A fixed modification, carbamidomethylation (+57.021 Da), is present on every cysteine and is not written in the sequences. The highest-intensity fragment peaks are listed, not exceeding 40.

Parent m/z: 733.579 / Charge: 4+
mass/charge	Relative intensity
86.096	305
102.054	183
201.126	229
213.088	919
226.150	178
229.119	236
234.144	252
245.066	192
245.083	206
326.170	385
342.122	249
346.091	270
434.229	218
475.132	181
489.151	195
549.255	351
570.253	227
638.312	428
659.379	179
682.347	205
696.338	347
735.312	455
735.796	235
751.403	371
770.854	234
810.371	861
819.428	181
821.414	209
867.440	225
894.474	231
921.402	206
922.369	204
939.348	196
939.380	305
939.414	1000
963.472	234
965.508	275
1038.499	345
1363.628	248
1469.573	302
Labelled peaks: 234.14 -> y2, 434.23 -> y4, 549.26 -> y5, 810.37 -> y7, 939.41 -> y8, 1038.50 -> y9, 1363.63 -> y12, 638.31 -> b6, 751.40 -> b7, 1469.57 -> b13, 735.31 -> b13^2+, 921.40 -> y8-H2O, 922.37 -> y8-NH3, 201.13 -> DI-CO internal, 213.09 -> PD internal, 229.12 -> DI internal, 346.09 -> DDD internal, 475.13 -> EDDD internal, 489.15 -> DEED internal, 86.10 -> L/I immonium, 102.05 -> E immonium
Proposed peptides:
1) APKPEDIDEEDDDVPDLVENFDEASK (confidence 0.90)
Monoisotopic mass: 2930.2829 Da; Explained intensity: 63%; Backbone bonds with an ion: 10 of 25; Precursor neutral mass: 2930.287 Da; Residues the ladder does not order: A1-D6, D8-D13, P15-L17, N20-F21, E23-A24, S25-K26

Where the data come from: Organism: Homo sapiens. Digested with trypsin. Data were collected on TripleTOF 5600.